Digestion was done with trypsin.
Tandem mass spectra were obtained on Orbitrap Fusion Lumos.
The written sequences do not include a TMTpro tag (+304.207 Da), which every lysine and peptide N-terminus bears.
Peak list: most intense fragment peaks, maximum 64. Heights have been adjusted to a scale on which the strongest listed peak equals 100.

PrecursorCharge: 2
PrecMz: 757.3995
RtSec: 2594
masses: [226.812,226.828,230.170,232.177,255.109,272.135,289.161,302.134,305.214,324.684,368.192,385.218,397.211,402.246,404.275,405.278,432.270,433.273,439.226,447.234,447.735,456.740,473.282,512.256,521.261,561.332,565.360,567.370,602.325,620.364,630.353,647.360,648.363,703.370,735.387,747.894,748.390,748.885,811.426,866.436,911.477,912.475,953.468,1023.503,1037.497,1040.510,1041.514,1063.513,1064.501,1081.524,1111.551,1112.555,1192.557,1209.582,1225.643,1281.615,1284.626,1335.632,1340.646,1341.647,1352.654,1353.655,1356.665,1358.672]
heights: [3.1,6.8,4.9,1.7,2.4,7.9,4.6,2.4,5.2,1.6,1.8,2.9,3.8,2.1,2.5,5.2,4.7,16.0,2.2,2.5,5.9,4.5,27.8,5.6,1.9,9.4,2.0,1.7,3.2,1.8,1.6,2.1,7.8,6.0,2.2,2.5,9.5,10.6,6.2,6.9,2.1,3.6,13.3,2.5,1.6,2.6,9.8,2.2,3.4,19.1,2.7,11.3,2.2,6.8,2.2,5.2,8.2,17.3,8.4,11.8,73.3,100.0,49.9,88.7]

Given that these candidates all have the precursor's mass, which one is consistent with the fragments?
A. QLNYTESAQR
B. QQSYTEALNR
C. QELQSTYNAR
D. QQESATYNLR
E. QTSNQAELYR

B, i.e. QQSYTEALNR.

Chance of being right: 99%
Annotation: {"272.135": "y2-NH3", "289.161": "y2", "302.134": "int. TEA", "305.214": "cleaved tag", "385.218": "y3-NH3", "402.246": "y3", "405.278": "a1", "433.273": "b1", "473.282": "y4", "561.332": "b2", "602.325": "y5", "620.364": "a3", "630.353": "b3-H2O", "648.363": "b3", "703.370": "y6", "748.390": "parent-H2O²⁺", "748.885": "parent-NH3²⁺", "811.426": "b4", "866.436": "y7", "912.475": "b5", "953.468": "y8", "1023.503": "b6-H2O", "1041.514": "b6", "1063.513": "y9-H2O", "1064.501": "y9-NH3", "1081.524": "y9", "1112.555": "b7", "1225.643": "b8"}